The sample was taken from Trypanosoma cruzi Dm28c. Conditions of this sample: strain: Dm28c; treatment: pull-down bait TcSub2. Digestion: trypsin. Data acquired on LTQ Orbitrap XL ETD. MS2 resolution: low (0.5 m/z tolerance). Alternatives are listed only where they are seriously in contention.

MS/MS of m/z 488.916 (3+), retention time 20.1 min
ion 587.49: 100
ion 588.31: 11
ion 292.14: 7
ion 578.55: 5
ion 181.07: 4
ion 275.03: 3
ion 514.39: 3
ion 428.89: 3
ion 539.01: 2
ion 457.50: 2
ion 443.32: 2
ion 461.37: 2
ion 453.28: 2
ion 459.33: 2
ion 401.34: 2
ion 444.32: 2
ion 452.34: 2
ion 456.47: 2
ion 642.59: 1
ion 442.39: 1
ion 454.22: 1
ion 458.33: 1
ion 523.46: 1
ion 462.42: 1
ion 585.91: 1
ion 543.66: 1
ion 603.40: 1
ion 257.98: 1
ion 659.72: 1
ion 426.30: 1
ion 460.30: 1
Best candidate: YQPHHREEQLK 99%
Modifications: none
Chemical formula: C64H97N21O19
Share of listed intensity explained: 67%
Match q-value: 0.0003
Precursor neutral mass: 1463.726 Da
Peak identities:
m/z 275.03: b(2)-NH3
m/z 292.14: b(2)
m/z 461.37: y(7)-H2O^2
m/z 539.01: y(8)^2
m/z 587.49: y(9)^2